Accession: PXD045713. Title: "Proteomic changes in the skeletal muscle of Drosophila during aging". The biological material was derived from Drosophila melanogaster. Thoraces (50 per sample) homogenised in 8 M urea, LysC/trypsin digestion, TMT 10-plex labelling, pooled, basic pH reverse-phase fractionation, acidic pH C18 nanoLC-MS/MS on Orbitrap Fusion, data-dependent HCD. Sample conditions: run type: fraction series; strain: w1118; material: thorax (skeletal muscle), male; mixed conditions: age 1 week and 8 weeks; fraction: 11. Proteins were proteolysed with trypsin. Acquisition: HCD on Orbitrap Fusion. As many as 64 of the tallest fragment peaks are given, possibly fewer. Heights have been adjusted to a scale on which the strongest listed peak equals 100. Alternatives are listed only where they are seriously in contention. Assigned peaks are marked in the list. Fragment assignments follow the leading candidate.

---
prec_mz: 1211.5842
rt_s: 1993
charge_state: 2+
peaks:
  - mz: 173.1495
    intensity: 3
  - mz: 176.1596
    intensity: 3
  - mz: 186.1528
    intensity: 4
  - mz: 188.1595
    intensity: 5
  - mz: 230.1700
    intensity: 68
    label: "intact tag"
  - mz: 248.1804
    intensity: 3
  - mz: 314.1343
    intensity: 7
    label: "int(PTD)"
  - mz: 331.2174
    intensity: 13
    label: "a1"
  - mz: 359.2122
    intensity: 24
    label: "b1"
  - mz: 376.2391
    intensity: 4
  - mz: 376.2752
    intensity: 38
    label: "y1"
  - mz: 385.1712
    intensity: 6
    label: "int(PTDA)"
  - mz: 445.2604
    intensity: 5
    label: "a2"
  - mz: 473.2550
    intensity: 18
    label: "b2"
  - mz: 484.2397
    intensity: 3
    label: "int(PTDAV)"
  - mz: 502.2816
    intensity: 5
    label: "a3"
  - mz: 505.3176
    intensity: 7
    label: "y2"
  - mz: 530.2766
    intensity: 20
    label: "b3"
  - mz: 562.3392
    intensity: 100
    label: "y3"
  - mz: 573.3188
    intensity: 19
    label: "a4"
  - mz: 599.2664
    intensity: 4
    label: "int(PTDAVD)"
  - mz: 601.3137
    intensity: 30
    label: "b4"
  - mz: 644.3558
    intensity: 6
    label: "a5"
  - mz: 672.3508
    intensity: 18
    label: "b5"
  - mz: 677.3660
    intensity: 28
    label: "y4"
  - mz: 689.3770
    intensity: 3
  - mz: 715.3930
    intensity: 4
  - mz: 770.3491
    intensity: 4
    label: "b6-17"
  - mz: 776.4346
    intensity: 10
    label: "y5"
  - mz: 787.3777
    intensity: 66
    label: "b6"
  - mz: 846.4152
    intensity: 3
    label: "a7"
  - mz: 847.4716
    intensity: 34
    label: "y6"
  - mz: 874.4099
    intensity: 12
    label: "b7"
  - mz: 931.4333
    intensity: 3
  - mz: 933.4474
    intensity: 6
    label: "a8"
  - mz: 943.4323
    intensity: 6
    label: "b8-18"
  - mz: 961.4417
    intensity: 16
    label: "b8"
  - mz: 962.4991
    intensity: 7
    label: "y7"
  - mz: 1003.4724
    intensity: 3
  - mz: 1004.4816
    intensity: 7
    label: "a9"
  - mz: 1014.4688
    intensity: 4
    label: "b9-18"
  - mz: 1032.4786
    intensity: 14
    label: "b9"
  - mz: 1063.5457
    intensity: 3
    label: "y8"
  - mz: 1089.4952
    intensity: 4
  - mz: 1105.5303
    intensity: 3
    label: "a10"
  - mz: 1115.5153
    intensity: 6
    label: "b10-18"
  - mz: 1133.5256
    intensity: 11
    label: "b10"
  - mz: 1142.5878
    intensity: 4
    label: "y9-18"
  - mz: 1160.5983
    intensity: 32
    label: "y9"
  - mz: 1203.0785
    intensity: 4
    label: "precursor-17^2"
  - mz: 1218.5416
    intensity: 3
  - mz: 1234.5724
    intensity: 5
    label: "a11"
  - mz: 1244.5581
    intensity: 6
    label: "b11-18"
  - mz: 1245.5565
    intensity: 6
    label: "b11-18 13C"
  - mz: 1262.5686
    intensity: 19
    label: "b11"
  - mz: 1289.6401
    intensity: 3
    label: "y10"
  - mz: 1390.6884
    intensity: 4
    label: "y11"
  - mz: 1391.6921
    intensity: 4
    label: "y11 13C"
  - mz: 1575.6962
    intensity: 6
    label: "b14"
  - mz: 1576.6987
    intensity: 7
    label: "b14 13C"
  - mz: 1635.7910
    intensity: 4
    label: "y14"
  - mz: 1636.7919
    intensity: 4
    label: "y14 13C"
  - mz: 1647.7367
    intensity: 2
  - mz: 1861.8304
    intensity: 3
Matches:
* [+229.1629]-ENGAADSSATEPTDAVDGEK[+229.1629] 0.99
Modifications: a TMT 6/10/11-plex tag on the N-terminus and a TMT 6/10/11-plex tag on K20 | Chemical formula: C93[13C]8H162N24[15N]2O42 | Intensity explained: 94% | Bond coverage: 19 of 19 | From protein: Anon1A4 (Df31, O16043) | Observed mass: 2421.154 Da | Residues whose order the peaks leave open: none